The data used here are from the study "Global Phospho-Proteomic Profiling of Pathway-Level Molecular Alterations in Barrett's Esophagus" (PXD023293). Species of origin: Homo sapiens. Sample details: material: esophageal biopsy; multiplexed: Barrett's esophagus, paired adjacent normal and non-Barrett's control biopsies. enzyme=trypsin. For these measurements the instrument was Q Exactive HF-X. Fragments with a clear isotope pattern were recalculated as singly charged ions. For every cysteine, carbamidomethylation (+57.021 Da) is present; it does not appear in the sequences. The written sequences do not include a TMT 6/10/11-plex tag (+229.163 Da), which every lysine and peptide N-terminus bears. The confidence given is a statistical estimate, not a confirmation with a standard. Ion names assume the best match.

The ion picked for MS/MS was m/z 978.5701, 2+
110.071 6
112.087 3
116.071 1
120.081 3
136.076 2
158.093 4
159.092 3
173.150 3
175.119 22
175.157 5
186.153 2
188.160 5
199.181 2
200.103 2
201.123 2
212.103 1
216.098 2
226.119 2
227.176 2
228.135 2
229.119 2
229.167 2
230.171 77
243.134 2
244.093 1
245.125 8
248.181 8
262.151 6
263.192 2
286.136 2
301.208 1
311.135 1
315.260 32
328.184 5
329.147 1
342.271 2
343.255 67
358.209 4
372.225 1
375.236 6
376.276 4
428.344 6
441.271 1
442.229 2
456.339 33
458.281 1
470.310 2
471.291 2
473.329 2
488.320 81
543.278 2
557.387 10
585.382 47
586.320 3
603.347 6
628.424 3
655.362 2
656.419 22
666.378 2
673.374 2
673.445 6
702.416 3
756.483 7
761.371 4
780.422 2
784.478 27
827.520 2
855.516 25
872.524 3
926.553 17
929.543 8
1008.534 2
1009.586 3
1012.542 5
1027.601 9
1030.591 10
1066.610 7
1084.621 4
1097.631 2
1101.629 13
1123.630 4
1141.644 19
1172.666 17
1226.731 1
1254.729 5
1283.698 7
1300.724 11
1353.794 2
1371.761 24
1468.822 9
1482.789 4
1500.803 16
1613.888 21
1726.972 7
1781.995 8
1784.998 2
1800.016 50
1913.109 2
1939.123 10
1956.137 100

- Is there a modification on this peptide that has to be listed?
  No reportable modification.

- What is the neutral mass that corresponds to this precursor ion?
  1955.126 Da, which is the difference m/z − 1.00728 multiplied by 2.

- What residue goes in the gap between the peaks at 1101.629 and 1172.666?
  The match is alanine (A): gap 71.037, residue mass 71.037.

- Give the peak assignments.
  {"precursor": 1956.137, "y4": 488.320, "cleaved tag": 230.171, "b1": 343.255, "b3": 585.382, "b2": 456.339, "a1": 315.260, "b5": 784.478, "b6": 855.516, "y14": 1371.761, "b4": 656.419, "y1": 175.119, "y16": 1613.888, "b10": 1141.644, "b7": 926.553, "y12": 1172.666, "y15": 1500.803, "y11": 1101.629, "y13": 1300.724, "a3": 557.387, "y10": 1030.591, "b8": 1027.601, "b13": 1468.822, "y2-NH3": 245.125, "y9": 929.543, "a5": 756.483, "y13-NH3": 1283.698, "b9-H2O": 1066.610, "y2": 262.151, "a2": 428.344, "y3": 375.236, "y5": 603.347, "b11": 1254.729, "b10-H2O": 1123.630, "y3-NH3": 358.209, "b9": 1084.621, "y15-H2O": 1482.789, "y1-NH3": 158.093, "a4": 628.424, "y8": 872.524, "b8-H2O": 1009.586, "y5-NH3": 586.320, "y6": 702.416, "imm(R-NH3)": 112.087, "int. TGG": 216.098, "int. LEAQ": 442.229, "int. LE": 243.134, "int. DL": 229.119, "int. LL-CO": 199.181, "y4-H2O": 470.310, "int. GGI": 228.135, "a6": 827.520, "int. AQ": 200.103, "b12": 1353.794, "int. LL": 227.176, "int. LS": 201.123, "y4-NH3": 471.291, "a11": 1226.731, "int. EAQ": 329.147, "int. IVDL": 441.271, "int. EAQ-H2O": 311.135}

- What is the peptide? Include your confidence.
  LLEAQAATGGIVDLLSR - near certain

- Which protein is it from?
  Envoplakin (EVPL, Q92817), residues 1858 to 1874.

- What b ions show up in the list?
  b1, b2, b3, b4, b5, b6, b7, b8, b9, b10, b11, b12 and b13.